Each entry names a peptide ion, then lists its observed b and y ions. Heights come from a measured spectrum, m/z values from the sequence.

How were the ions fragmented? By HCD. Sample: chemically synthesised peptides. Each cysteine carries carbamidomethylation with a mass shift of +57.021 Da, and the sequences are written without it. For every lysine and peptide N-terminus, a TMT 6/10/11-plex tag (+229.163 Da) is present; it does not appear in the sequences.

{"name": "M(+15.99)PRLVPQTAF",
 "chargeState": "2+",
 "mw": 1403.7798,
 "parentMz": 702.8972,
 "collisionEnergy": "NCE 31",
 "mz": [166.086, 237.123, 338.171, 377.206, 421.760, 470.286, 534.315, 563.282, 584.839, 620.358, 743.444, 842.512, 1028.589, 1067.623, 1168.671],
 "intensity": [38, 26, 10, 25, 16, 10, 43, 79, 85, 100, 7, 43, 78, 21, 10],
 "label": ["y1", "y2", "y3", "b1", "b5++", "b6++", "b7++", "y5", "b8++", "b9++", "b4", "b5", "y9", "b7", "b8"]}

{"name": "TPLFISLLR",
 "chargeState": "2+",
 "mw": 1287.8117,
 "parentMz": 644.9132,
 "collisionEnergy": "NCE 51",
 "mz": [175.119, 288.203, 331.218, 401.287, 428.271, 488.319, 541.355, 601.403, 688.423, 748.472, 801.507, 861.556, 888.539, 958.608],
 "intensity": [100, 12, 63, 7, 3, 10, 62, 6, 43, 6, 7, 5, 3, 7],
 "label": ["y1", "y2", "b1", "y3", "b2", "y4", "b3", "y5", "b4", "y6", "b5", "y7", "b6", "y8"]}

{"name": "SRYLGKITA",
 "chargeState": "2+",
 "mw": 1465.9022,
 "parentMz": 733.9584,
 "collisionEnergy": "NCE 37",
 "mz": [191.103, 317.202, 473.303, 575.861, 582.369, 636.367, 638.911, 661.445, 689.435, 718.466, 749.451, 806.472, 831.550, 994.613, 1150.715],
 "intensity": [7, 14, 46, 10, 100, 11, 79, 7, 71, 34, 8, 11, 17, 38, 4],
 "label": ["y2", "b1", "b2", "y8++", "b6++", "b3", "b7++", "y4", "b8++", "y5", "b4", "b5", "y6", "y7", "y8"]}